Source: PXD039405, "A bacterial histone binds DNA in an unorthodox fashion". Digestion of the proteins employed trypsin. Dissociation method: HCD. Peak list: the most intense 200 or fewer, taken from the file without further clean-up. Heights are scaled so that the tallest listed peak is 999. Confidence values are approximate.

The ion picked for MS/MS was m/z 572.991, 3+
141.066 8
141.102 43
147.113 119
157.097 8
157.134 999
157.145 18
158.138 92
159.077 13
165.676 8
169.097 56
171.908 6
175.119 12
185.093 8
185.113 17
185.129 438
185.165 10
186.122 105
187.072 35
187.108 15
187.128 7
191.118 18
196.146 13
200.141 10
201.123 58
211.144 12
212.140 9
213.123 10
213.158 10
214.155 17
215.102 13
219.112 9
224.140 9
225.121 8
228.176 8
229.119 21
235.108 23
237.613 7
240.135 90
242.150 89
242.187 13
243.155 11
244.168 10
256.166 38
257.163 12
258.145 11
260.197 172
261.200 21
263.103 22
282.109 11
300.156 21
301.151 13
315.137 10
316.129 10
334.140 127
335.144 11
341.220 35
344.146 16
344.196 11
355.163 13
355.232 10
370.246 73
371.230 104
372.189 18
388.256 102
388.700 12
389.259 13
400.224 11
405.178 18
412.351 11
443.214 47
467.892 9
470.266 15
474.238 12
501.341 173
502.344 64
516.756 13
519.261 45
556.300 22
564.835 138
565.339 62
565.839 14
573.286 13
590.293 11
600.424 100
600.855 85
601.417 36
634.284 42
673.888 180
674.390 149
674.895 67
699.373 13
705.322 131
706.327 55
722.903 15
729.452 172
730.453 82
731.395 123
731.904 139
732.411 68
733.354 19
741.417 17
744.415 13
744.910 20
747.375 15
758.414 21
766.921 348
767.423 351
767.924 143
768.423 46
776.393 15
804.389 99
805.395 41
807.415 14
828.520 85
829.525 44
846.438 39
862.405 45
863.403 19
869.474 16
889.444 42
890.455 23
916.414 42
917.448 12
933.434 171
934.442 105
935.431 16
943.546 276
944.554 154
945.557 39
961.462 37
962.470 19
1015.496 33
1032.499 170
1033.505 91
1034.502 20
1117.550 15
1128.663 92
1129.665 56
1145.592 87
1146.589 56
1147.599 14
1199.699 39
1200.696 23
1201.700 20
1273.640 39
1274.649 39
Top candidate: ALADFAK[+57.0215]DVEVLQIK [fairly high]
Bonds covered: 13 of 14
Protein: Large ribosomal subunit protein uL10 (rplJ, Q6MJ05)
Position in protein: 102-116
Protein's organism: Bdellovibrio bacteriovorus
Order not fixed by the main ion series: A1-L2
Explained peaks: 157.13 a_2; 185.13 b_2; 767.42 y_13++ 13C; 766.92 y_13++; 943.55 y_8; 673.89 y_11++; 501.34 y_4; 260.20 y_2; 729.45 y_6; 944.55 y_8 13C; 674.39 y_11++ 13C; 767.92 y_13++ 13C2; 564.84 y_9++; 334.14 ADF internal; 731.40 y_12++; 147.11 y_1; 371.23 y_3-NH3; 388.26 y_3; 158.14 a_2 13C; 1128.66 y_9; 242.15 LQ internal; 828.52 y_7; 730.45 y_6 13C; 370.25 y_3-H2O; 674.90 y_11++ 13C2; 502.34 y_4 13C; 565.34 y_9++ 13C; 201.12 VE-CO internal; 1129.67 y_9 13C; 443.21 DVEV internal; 768.42 y_13++ 13C3; 829.53 y_7 13C; 889.44 b_8; 1199.70 y_10; 945.56 y_8 13C2; 256.17 b_3; 341.22 VLQ internal; 187.07 AD internal; 235.11 DF-CO internal; 890.46 b_8 13C; 1200.70 y_10 13C; 263.10 DF internal; 229.12 VE internal; 300.16 LAD internal; 758.41 y_13-NH3++; 261.20 y_2 13C; 1201.70 y_10 13C2; 405.18 ADFA internal; 372.19 AK[+57.0215]D internal; 191.12 FA-CO internal; 214.16 LQ-CO internal; 344.15 DVE internal; 187.11 DV-CO internal; 1117.55 b_10; 565.84 y_9++ 13C2; 242.19 y_2-H2O; 301.15 K[+57.0215]D internal; 389.26 y_3 13C; 215.10 DV internal; 159.08 AD-CO internal; 257.16 AK[+57.0215] internal; 335.14 ADF internal 13C; 243.16 LQ internal 13C; 355.23 LQI internal; 213.16 VL internal; 185.17 VL-CO internal; 219.11 FA internal